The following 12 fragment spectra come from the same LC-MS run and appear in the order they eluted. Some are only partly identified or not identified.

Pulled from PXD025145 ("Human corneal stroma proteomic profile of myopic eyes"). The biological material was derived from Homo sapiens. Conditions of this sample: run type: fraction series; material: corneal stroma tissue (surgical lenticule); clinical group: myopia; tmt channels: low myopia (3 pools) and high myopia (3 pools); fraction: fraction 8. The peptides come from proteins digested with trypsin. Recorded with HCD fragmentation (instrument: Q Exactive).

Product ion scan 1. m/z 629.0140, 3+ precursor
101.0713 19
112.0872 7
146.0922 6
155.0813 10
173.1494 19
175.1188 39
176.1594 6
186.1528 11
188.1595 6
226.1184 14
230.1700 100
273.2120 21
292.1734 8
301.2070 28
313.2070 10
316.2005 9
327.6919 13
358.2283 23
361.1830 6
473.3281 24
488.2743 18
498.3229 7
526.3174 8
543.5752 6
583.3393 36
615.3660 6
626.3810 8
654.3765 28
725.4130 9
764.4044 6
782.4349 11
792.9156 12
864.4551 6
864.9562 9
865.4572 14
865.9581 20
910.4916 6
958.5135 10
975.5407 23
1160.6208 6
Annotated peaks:
101.07 → Imm-Q
112.09 → Imm-R-NH3
175.12 → y1
230.17 → tag ion
488.27 → y7^2
654.38 → b11-NH3^2
725.41 → b7
782.43 → b8
864.96 → y15^2
865.46 → y15^2 M+1
865.96 → y15^2 M+2
910.49 → b9
958.51 → y7-NH3
975.54 → y7
1160.62 → y9
Sequence: RGPPGLFGQK[+229.1629]GDDGVR (fair, 65%)

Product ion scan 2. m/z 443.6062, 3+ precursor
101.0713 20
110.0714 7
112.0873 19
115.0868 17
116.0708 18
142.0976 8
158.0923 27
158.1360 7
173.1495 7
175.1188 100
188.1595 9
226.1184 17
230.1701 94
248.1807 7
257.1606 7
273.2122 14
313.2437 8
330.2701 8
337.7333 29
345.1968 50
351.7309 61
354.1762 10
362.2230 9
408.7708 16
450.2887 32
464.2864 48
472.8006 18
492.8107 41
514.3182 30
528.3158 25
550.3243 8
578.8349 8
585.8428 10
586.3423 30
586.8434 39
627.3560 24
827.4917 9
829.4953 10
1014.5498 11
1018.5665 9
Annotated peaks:
101.07 → Imm-Q
112.09 → Imm-R-NH3
158.09 → y1-NH3
175.12 → y1
226.12 → internal PQ
230.17 → tag ion
257.16 → y2-NH3
345.20 → b1
351.73 → b2^2
354.18 → internal PQQ
464.29 → b4^2
492.81 → y6^2
528.32 → b5^2
627.36 → y5
Sequence: [+229.1629]-DK[+229.1629]PQQVR (firm, 98%)

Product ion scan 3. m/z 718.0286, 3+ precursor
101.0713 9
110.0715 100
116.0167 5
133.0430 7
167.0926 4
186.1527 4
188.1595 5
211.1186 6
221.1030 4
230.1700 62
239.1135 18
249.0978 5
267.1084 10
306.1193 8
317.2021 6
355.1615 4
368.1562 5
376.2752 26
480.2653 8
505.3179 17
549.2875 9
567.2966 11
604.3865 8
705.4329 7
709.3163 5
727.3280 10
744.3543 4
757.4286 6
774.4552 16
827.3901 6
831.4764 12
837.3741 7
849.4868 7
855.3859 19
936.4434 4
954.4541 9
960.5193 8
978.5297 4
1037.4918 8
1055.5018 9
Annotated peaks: none made
Sequence: not identified

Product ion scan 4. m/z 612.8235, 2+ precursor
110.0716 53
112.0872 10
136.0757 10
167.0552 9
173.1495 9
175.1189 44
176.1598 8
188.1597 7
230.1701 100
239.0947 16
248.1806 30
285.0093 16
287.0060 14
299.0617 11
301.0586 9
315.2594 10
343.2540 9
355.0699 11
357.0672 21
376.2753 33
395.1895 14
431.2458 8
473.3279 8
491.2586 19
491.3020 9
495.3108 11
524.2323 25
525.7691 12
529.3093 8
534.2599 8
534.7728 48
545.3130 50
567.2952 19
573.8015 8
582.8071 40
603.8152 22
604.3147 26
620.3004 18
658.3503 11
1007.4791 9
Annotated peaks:
112.09 → Imm-R-NH3
175.12 → y1
230.17 → tag ion
315.26 → a1
343.25 → b1
529.31 → y5
545.31 → b3
603.82 → precursor-H2O^2
604.31 → precursor-NH3^2
Sequence: [+229.1629]-LSDEGLPSR with a sodium ion in place of a proton (+21.982 Da); the site is not settled (good, 90%)

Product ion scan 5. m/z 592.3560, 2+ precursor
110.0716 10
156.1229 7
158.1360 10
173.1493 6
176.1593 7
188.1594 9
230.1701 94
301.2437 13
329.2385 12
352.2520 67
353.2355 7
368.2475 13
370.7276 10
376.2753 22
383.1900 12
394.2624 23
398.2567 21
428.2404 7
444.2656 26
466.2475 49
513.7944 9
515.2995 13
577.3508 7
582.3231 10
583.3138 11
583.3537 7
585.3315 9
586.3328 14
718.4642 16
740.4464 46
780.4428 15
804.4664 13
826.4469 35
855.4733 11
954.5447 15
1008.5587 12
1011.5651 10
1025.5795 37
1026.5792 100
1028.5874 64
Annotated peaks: none made
Sequence: not identified

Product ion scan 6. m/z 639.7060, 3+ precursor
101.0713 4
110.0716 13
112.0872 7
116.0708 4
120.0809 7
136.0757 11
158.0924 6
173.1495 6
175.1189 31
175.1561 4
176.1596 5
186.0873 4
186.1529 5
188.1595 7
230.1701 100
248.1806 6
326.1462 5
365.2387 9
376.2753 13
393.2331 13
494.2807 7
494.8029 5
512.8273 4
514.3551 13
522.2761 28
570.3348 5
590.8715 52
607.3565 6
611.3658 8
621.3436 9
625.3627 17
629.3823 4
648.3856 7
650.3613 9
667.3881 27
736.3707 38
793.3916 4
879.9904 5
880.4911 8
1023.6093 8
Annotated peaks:
101.07 → Imm-Q
112.09 → Imm-R-NH3
136.08 → Imm-Y
158.09 → y1-NH3
175.12 → y1
186.09 → internal GQ
230.17 → tag ion
365.24 → a1
393.23 → b1
494.28 → a2
512.83 → y7^2
514.36 → internal GVK[+229.1629]
522.28 → b2
570.33 → y5
590.87 → y9^2
621.34 → b3
625.36 → b7^2
629.38 → internal N[+0.9840]GVK[+229.1629]
648.39 → y10^2
650.36 → y6-NH3
667.39 → y6
736.37 → b4
793.39 → b5
Sequence: [+229.1629]-YEVN[+0.9840]GVK[+229.1629]PPIGQR isolated at M+1 (good, 90%)

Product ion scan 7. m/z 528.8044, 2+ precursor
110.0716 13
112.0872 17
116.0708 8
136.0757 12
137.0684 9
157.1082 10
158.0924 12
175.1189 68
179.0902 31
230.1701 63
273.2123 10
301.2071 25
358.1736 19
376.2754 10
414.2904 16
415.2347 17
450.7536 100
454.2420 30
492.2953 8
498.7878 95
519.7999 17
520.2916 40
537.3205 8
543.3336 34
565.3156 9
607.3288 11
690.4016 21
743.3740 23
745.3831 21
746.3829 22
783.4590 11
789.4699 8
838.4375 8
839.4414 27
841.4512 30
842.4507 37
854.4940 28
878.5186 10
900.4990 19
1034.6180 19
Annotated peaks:
112.09 → Imm-R-NH3
157.11 → y1-H2O
158.09 → y1-NH3
175.12 → y1
230.17 → tag ion
273.21 → a1
301.21 → b1
414.29 → b2
492.30 → y4
519.80 → precursor-H2O^2
520.29 → precursor-NH3^2
537.32 → a3
565.32 → b3
Sequence: [+229.1629]-ALEFVAR, carrying a sodium ion in place of a proton (+21.982 Da) at an undetermined site (good, 90%)

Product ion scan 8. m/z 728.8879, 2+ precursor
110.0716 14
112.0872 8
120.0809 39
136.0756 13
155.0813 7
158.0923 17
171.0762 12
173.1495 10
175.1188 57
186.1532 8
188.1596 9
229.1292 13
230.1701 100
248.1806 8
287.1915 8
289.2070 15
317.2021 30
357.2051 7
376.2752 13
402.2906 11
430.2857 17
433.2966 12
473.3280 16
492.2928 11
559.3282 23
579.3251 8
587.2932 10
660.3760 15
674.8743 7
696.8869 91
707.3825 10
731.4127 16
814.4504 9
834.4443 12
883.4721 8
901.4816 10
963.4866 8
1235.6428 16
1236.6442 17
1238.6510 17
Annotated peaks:
112.09 → Imm-R-NH3
120.08 → Imm-F
158.09 → y1-NH3
175.12 → y1
229.13 → y2-NH3
230.17 → tag ion
289.21 → a1
317.20 → b1
402.29 → a2
430.29 → b2
492.29 → y4
559.33 → b3
579.33 → y5
660.38 → b4
696.89 → precursor-CH4SO^2
731.41 → b5
814.45 → b6-CH4SO
834.44 → y8-CH4SO
901.48 → b7-CH4SO
963.49 → y9-CH4SO
Sequence: [+229.1629]-SLETAM[+15.9949]SFVAR (firm, 99%)

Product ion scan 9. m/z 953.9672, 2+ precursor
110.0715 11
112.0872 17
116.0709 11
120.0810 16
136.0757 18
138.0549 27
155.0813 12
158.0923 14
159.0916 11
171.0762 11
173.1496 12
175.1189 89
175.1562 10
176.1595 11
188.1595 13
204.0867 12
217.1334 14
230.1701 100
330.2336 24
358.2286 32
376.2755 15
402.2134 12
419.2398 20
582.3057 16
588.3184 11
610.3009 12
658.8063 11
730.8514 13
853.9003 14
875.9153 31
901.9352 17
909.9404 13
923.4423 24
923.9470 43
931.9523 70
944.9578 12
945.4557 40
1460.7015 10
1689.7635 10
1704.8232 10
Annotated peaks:
112.09 → Imm-R-NH3
120.08 → Imm-F
136.08 → Imm-Y
158.09 → y1-NH3
159.09 → Imm-W
175.12 → y1
230.17 → tag ion
330.23 → a1
358.23 → b1
402.21 → y3-NH3
419.24 → y3
582.31 → a3
610.30 → b3
944.96 → precursor-H2O^2
945.46 → precursor-NH3^2
Sequence: [+229.1629]-QTEQTYWQATPFR plus a sodium ion in place of a proton (+21.982 Da), site not determined (tentative, 40%)

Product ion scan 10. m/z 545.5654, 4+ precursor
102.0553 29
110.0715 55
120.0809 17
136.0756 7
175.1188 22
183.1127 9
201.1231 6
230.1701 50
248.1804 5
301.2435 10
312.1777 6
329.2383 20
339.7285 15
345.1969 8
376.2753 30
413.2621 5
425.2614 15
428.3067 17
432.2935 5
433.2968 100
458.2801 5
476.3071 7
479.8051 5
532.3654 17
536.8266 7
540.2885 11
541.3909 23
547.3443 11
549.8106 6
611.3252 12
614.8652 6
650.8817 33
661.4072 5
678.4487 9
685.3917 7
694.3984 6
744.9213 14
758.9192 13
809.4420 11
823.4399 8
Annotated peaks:
102.06 → Imm-E
120.08 → Imm-F
230.17 → tag ion
301.24 → a1
329.24 → b1
376.28 → y1
433.30 → y2
476.31 → b2
479.81 → b7^2
532.37 → y3
536.83 → b8^2
547.34 → b3
650.88 → b10^2
661.41 → y4
685.39 → b11-H2O^2
694.40 → b11^2
758.92 → b12^2
823.44 → b13^2
Sequence: [+229.1629]-VFAVGVRNIDSEEVGK[+229.1629] isolated at M+2 (firm, 99%)

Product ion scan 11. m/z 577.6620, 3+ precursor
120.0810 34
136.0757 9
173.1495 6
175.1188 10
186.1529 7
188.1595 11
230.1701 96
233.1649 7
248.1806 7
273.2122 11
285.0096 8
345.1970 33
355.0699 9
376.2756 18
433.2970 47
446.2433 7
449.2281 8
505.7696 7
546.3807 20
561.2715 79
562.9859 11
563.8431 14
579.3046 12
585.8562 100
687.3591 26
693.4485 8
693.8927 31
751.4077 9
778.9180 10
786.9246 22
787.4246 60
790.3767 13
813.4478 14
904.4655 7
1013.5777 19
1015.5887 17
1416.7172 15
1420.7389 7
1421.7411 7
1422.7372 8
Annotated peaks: none made
Sequence: unassigned

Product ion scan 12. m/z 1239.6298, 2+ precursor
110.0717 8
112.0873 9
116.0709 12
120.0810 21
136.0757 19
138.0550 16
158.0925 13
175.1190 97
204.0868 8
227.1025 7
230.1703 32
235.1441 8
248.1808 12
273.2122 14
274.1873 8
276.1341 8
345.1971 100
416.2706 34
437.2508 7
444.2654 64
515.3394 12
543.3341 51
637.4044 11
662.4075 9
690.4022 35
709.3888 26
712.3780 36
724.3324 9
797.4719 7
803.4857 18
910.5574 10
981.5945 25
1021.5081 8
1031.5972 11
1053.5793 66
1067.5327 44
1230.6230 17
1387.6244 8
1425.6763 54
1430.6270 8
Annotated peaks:
112.09 → Imm-R-NH3
120.08 → Imm-F
136.08 → Imm-Y
158.09 → y1-NH3
175.12 → y1
227.10 → internal PE
230.17 → tag ion
274.19 → y2
276.13 → internal FQ
345.20 → b1
416.27 → a2
437.25 → y3
444.27 → b2
515.34 → a3
543.33 → b3
662.41 → a4
690.40 → b4
712.38 → y5
803.49 → b5
1053.58 → b7
1067.53 → y19^2
1230.62 → precursor-H2O^2
1425.68 → y13
Sequence: [+229.1629]-DVVFLIDGSQSAGPEFQYVR plus a sodium ion in place of a proton (+21.982 Da), site not determined (good, 90%)